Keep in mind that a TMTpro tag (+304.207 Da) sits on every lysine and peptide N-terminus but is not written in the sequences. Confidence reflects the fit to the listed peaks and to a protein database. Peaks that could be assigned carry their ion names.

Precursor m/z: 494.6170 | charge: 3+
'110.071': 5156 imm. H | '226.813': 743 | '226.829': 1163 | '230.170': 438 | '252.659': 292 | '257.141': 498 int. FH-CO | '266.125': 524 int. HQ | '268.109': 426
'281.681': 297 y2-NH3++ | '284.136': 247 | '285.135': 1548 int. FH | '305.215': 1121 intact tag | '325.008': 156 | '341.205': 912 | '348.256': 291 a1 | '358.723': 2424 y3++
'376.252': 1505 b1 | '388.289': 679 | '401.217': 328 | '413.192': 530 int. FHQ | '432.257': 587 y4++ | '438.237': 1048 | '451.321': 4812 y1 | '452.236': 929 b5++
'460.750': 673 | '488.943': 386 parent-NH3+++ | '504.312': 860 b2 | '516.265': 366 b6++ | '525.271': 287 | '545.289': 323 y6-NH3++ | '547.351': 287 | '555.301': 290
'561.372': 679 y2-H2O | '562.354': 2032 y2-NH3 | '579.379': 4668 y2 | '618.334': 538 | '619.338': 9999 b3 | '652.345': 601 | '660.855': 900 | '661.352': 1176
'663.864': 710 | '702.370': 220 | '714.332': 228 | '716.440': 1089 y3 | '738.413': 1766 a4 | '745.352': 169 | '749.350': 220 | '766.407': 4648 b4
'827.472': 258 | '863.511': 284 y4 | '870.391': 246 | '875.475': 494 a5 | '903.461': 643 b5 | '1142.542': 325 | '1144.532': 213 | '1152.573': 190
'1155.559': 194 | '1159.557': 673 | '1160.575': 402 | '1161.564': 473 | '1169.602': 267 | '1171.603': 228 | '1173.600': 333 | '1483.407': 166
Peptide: AQDFHQK [0.99]
Modified residues: only the fixed ones
Elemental formula: C54[13C]14H106N14[15N]4O18
Mass error: +0.5 ppm
Bonds covered: 6 of 6
From protein: Lycopene cyclase (Bd1730, Q6MMA6)
Organism: Bdellovibrio bacteriovorus
Measured neutral mass: 1480.829 Da
Residues whose order the peaks leave open: none

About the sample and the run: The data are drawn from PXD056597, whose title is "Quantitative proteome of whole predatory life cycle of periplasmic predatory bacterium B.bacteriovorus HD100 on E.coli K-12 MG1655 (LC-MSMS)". This one is from Bdellovibrio bacteriovorus HD100. Protease for the digest: trypsin. MS instrument: Orbitrap Fusion Lumos.